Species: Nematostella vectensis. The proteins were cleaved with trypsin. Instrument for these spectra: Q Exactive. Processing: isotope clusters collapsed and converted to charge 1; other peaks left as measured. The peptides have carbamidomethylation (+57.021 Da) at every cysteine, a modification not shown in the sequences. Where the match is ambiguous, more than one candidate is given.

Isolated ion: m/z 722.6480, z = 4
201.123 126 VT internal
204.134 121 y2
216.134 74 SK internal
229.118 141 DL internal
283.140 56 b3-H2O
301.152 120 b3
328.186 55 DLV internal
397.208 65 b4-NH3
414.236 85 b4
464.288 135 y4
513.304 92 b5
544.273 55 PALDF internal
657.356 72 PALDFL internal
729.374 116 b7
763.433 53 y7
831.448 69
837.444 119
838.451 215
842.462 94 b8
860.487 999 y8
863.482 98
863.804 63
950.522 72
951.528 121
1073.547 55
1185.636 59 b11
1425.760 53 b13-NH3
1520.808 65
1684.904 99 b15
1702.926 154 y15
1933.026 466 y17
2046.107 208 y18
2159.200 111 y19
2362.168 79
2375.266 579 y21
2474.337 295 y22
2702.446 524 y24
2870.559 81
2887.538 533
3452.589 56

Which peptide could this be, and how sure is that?
GKDLVTDLLTEKELEQSKPALDFLGK
Conf.: 0.99

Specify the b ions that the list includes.
b3, b4, b5, b7, b8, b11 and b15.

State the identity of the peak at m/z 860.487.
You are looking at y8 at m/z 860.487, which corresponds to the last 8 residues (PALDFLGK), charge 1+.

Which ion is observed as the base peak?
The peak at m/z 860.487 is y8: the last 8 residues (PALDFLGK), charge 1+.